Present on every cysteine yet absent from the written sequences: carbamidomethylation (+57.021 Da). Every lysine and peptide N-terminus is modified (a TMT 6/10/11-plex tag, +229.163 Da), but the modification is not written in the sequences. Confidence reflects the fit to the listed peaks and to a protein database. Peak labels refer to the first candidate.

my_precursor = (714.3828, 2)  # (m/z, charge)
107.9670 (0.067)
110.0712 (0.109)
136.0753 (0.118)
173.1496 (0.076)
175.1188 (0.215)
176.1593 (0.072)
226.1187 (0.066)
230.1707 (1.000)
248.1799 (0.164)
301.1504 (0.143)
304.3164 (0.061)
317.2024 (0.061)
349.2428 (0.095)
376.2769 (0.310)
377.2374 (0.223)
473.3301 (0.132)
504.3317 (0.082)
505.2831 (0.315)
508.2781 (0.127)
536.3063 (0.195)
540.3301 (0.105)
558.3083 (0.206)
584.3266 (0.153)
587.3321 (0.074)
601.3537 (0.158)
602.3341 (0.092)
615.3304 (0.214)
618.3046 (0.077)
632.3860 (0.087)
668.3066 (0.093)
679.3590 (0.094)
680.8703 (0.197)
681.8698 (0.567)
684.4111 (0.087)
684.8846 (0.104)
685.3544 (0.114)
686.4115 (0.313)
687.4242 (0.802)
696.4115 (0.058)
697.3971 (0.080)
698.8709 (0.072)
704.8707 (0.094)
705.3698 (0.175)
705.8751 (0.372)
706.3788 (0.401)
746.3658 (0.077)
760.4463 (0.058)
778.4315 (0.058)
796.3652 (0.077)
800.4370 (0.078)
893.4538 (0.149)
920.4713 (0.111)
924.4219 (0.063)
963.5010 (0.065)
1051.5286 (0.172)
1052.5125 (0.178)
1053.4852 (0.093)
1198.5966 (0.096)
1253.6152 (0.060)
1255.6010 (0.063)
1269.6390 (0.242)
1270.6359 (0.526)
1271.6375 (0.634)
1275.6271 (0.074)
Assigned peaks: 230.1707 tag ion, 349.2428 a1, 376.2769 y1, 377.2374 b1, 504.3317 y2, 508.2781 b2, 632.3860 y3, 668.3066 b3, 705.3698 precursor-H2O 2+, 760.4463 y4, 796.3652 b4, 920.4713 y5, 924.4219 b5, 1051.5286 y6
Ranking:
1) FMCQQQK	99%
Modified residues: only the fixed ones | Formula: C56[13C]8H104N14[15N]2O16S2 | Precursor error: +3.1 ppm | Bond coverage: 6 of 6 | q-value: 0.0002 | Measured neutral mass: 1426.751 Da | Residues whose order the peaks leave open: none

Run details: Sample organism: Rattus norvegicus. Sample details: material: adenohypophysis; multiplexed conditions: negative control and GnRH (gonadorelin) treated. The peptides result from digestion with trypsin. The peptide ions were fragmented by HCD; the mass spectrometer was Q Exactive HF.